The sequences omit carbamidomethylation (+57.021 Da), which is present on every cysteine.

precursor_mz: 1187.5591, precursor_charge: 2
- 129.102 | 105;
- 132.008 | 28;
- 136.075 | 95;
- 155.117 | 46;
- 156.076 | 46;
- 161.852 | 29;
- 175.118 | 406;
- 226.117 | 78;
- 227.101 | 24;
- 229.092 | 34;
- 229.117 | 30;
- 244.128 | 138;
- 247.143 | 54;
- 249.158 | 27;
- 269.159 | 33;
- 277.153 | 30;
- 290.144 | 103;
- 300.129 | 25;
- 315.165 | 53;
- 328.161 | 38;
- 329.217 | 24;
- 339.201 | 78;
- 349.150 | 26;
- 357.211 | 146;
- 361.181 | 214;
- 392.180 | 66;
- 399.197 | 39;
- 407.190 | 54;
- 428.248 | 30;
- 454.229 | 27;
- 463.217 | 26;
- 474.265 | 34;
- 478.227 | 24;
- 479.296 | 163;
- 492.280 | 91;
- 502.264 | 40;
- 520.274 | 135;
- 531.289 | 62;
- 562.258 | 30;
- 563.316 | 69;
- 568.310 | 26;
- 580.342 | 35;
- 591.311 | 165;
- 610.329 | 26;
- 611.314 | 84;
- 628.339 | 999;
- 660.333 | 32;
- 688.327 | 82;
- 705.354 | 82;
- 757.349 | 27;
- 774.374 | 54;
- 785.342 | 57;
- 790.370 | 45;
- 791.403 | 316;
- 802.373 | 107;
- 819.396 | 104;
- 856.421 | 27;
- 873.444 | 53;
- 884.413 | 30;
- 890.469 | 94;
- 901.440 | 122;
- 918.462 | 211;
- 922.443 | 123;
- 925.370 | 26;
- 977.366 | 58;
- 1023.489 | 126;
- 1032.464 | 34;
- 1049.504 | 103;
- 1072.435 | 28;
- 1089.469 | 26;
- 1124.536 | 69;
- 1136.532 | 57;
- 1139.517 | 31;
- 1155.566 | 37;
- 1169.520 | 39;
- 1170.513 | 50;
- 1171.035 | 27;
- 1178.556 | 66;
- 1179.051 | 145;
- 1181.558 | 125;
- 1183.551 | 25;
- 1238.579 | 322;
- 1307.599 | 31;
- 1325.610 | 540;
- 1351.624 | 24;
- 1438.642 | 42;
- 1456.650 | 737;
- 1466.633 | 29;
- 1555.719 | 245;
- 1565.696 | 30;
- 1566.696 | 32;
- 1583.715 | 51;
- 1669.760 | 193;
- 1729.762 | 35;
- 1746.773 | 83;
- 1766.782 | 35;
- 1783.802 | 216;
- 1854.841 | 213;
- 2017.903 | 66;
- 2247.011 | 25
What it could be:
1) KDLYANNVMSGGTTMYPGIADR (confident, 99%)
PTMs: none | Elemental formula: C101H160N28O34S2 | Theoretical neutral mass: 2373.1093 Da | Intensity explained: 85% | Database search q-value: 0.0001 | Source protein: Actin, alpha skeletal muscle (Acta1, P68134) | Residues: 293-314 | Organism: Mus musculus | Measured neutral mass: 2373.104 Da | Stretches of unproven order: K1-D2
Peaks accounted for: 175.118 is y1 +R | 290.144 is y2 +D | 361.181 is y3 +A | 474.265 is y4 +I | 531.289 is y5 +G | 628.339 is y6 +P | 791.403 is y7 +Y | 922.443 is y8 +M | 1023.489 is y9 +T | 1124.536 is y10 +T | 1181.558 is y11 +G | 1238.579 is y12 +G | 1325.610 is y13 +S | 1456.650 is y14 +M | 1555.719 is y15 +V | 1669.760 is y16 +N | 1783.802 is y17 +N | 1854.841 is y18 +A | 2017.903 is y19 +Y | 244.128 is b2 +KD | 357.211 is b3 +L | 520.274 is b4 +Y | 591.311 is b5 +A | 705.354 is b6 +N | 819.396 is b7 +N | 918.462 is b8 +V | 1049.504 is b9 +M | 1136.532 is b10 +S | 1351.624 is b13 +GGT | 1583.715 is b15 +TM | 1746.773 is b16 +Y | 610.329 is y6-H2O | 611.314 is y6-NH3 | 774.374 is y7-NH3 | 1307.599 is y13-H2O | 1438.642 is y14-H2O | 1766.782 is y17-NH3 | 226.117 is b2-H2O | 227.101 is b2-NH3 | 339.201 is b3-H2O | 502.264 is b4-H2O | 688.327 is b6-NH3 | 802.373 is b7-NH3 | 901.440 is b8-NH3 | 1565.696 is b15-H2O | 1566.696 is b15-NH3 | 1729.762 is b16-NH3 | 329.217 is a3 | 492.280 is a4 | 563.316 is a5 | 890.469 is a8 | 1178.556 is p-H2O²⁺ | 1179.051 is p-NH3²⁺ | 229.092 is int(NN) | 229.117 is int(DL) | 249.158 is int(LY-CO) | 277.153 is int(LY) | 300.129 is int(ANN) | 328.161 is int(NNV) | 349.150 is int(YAN) | 392.180 is int(DLY) | 399.197 is int(ANNV) | 454.229 is int(PGIAD) | 463.217 is int(DLYA) | 136.075 is Y immonium

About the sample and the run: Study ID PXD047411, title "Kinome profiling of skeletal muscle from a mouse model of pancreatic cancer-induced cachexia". The sample analysed here came from Mus musculus. The sample: strain: C57BL/6J; material: quadriceps muscle; extract: multiplexed kinase inhibitor bead enrichment. Digestion: trypsin. Tandem mass spectra were obtained on Q Exactive HF by means of HCD fragmentation.